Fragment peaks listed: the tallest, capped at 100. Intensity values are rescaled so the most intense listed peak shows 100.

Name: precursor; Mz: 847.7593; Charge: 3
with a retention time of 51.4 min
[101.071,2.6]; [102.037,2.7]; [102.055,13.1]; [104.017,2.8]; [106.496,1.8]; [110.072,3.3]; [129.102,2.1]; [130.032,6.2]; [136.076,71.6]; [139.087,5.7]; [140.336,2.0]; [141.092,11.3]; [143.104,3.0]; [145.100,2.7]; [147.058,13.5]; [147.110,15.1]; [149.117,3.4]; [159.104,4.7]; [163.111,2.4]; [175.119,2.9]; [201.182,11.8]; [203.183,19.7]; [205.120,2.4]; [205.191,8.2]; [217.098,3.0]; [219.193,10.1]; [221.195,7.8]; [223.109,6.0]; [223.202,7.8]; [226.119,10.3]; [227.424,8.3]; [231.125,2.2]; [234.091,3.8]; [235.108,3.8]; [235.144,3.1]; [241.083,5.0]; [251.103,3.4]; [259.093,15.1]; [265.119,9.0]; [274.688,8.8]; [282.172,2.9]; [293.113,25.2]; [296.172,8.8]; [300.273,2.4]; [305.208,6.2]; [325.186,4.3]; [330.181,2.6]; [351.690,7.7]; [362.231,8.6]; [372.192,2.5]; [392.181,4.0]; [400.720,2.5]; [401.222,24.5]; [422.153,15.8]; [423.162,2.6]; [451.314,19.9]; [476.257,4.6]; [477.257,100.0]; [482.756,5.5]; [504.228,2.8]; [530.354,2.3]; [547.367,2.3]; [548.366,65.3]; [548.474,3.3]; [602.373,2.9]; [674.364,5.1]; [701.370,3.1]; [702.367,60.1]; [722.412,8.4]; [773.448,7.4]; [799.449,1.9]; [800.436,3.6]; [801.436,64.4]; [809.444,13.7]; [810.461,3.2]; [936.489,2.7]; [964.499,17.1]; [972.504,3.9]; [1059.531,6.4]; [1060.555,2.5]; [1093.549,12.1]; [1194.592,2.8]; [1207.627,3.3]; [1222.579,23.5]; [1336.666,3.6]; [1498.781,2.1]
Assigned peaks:
ion	m/z
y1	451.314
y2	548.366
y2++	274.688
y3	722.412
y4	809.444
y5	972.504
y6	1059.531
b1	362.231
b2	477.257
b4	702.367
b5	801.436
b6	964.499
b8	1222.579
y2-H2O	530.354
a8	1194.592
internal-PQ	226.119
internal-FS	235.108
internal-SY	251.103
internal-EE	259.093
internal-YE	293.113
internal-PQV	325.186
internal-VYE	392.181
internal-YEE	422.153
imm Q	101.071
imm E	102.055
imm Y	136.076
cleaved tag	305.208
Putative peptide: (+304.21)-GDPQVYEELFSYSC(+71.04)PK(+304.21)
Chance of being right: 90%
Elemental formula: C101[13C]14H173N25[15N]2O35S | Mass error: -6.2 ppm | Bond coverage: 12 of 15 | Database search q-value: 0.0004 | Source protein: Eukaryotic translation initiation factor 3 subunit L (EIF3L, A0A8C2SG83) | Protein positions: 404-419 | Taxon: Capra hircus | Observed mass: 2540.256 Da

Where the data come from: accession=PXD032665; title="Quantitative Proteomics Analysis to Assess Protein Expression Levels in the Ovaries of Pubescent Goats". Sample organism: Capra hircus. The sample: strain: Anhui white goat; material: ovary; itraq mix: prepubertal and pubertal ovaries. For digestion, trypsin was used. Mass spectrometer: Q Exactive HF.